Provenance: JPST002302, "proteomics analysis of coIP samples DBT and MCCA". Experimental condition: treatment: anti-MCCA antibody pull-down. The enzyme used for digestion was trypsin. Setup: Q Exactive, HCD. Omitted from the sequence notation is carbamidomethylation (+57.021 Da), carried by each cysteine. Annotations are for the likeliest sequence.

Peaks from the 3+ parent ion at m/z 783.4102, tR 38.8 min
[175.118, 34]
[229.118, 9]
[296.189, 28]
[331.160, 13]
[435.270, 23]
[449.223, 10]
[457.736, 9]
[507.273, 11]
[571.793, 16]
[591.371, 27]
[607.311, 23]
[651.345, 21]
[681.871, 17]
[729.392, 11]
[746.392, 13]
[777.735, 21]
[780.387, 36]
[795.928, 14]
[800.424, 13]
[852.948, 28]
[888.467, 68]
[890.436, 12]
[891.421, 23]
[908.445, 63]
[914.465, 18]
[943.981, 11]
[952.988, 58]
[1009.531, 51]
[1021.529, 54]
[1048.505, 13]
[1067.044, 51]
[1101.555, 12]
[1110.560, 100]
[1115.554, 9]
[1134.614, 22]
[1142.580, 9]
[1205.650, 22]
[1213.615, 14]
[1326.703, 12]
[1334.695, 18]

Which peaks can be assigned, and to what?
y1 +R = 175.118, y4 +FLR = 591.371, y4++ = 296.189, y11++ = 681.871, y12++ +E = 746.392, y13++ +V = 795.928, y14++ +N = 852.948, y15++ +A = 888.467, y16++ +E = 952.988, y17++ +L = 1009.531, y18++ +D = 1067.044, y19++ +S = 1110.560, b3 +KSD = 331.160, y8-NH3 = 1048.505, y16-H2O++ = 943.981, y19-H2O++ = 1101.555, precursor-NH3+++ = 777.735, DL internal = 229.118

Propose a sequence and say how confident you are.
KSDLEANVEALIQ[Deamidated]ETDFLRR, probability 90%

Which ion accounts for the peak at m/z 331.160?
That peak, m/z 331.160, is b3: the first 3 residues (KSD), charge 1+.